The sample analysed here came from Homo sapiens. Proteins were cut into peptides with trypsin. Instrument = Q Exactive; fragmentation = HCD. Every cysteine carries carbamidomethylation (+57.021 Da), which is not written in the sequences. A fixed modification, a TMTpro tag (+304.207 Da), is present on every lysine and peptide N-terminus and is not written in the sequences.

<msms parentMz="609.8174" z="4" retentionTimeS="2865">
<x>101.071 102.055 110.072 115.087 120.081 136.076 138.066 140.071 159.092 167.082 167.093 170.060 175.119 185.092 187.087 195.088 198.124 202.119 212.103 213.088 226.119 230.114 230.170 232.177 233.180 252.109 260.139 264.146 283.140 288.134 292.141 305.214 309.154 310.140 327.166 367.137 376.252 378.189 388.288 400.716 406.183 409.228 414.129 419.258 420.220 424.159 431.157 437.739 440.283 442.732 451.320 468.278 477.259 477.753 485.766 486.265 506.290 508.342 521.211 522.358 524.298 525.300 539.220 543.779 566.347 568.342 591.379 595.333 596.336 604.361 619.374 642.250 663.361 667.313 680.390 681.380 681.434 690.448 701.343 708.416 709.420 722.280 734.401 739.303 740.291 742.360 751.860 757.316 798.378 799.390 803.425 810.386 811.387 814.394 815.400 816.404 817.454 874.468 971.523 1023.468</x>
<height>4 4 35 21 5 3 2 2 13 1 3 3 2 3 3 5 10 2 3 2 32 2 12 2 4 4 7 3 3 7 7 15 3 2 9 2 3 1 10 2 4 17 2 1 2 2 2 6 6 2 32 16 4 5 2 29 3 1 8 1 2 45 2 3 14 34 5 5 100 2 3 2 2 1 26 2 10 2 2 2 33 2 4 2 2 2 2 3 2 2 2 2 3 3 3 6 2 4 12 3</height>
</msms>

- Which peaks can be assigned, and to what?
  101.071: immonium Q; 102.055: immonium E; 110.072: immonium H; 136.076: immonium Y; 159.092: immonium W; 167.093: internal GH-CO; 185.092: internal DP-CO; 195.088: internal GH; 198.124: internal PQ-CO; 202.119: internal QT-CO; 212.103: internal QT-H2O; 213.088: internal DP; 226.119: internal PQ; 230.114: internal QT; 252.109: internal HN; 260.139: internal TW-CO; 288.134: internal TW; 292.141: internal PGH; 305.214: whole tag; 309.154: internal PQT-H2O; 327.166: internal PQT; 367.137: internal HND; 400.716: y4-NH3 2+; 406.183: internal PGHN; 409.228: y4 2+; 424.159: internal GHND; 431.157: internal WED; 437.739: y5 2+; 440.283: a1; 451.320: y1; 468.278: b1; 477.259: y6-H2O 2+; 477.753: y6-NH3 2+; 486.265: y6 2+; 521.211: internal PGHND; 525.300: b2; 543.779: y7 2+; 566.347: y2; 568.342: a3; 596.336: b3; 663.361: y3-NH3; 680.390: y3; 701.343: y9 2+; 709.420: b4; 751.860: y10 2+; 757.316: internal PQTWED; 817.454: y4; 874.468: y5; 971.523: y6

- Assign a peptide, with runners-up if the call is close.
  {"YGAIPQTWEDPGHNDK": "99%"}

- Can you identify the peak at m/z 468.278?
  m/z 468.278: b1, the first residue (Y), charge 1+.

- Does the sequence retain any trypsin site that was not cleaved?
  None present.

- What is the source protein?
  Inorganic pyrophosphatase (PPA1, Q15181), residues 94 to 109.